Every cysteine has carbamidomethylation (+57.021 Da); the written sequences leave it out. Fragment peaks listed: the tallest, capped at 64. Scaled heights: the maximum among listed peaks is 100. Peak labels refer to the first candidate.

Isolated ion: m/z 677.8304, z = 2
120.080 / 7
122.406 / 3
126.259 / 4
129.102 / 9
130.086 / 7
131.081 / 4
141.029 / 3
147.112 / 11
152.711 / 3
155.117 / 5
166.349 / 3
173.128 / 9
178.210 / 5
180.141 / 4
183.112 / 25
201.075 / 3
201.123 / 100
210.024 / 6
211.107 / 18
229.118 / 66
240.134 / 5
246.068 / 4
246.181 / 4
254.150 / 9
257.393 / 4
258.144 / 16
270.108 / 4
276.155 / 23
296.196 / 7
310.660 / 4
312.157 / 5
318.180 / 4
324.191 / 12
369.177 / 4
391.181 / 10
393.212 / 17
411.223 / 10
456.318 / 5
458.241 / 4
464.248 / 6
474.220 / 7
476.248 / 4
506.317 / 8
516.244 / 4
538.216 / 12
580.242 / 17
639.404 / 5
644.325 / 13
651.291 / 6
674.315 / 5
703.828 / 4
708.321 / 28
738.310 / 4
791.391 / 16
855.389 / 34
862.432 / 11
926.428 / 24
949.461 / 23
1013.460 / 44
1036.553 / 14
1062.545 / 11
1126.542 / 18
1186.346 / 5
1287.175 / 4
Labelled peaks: 147.112 (y1); 276.155 (y2); 391.181 (y3); 538.216 (y4); 708.321 (y6); 855.389 (y7); 926.428 (y8); 1013.460 (y9); 1126.542 (y10); 229.118 (b2); 129.102 (y1-H2O); 130.086 (y1-NH3); 258.144 (y2-H2O); 474.220 (y4-CH4SO); 644.325 (y6-CH4SO); 791.391 (y7-CH4SO); 862.432 (y8-CH4SO); 949.461 (y9-CH4SO); 1062.545 (y10-CH4SO); 211.107 (b2-H2O); 324.191 (b3-H2O); 411.223 (b4-H2O); 201.123 (a2); 318.180 (internal-FGL); 120.080 (imm F)
Proposed sequence: EVISAFGLM(ox)N(deam)EK (very strong)
Modified residues: oxidation on M9 and deamidation on N10
Monoisotopic mass: 1353.6486 Da
Mass error: -1.7 ppm
Explained intensity: 69%
Cleavages seen: 9 of 11
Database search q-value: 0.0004
Source protein: GldM (gldM, A5FIT0)
Neutral mass: 1353.646 Da

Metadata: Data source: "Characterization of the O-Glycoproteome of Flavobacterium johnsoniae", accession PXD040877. The sample was prepared from Flavobacterium johnsoniae UW101. The sample: strain: UW101; extract: SDS-PAGE gel bands, trypsin digest. Enzyme used for proteolysis: trypsin. Instrument for these spectra: Orbitrap Fusion Lumos.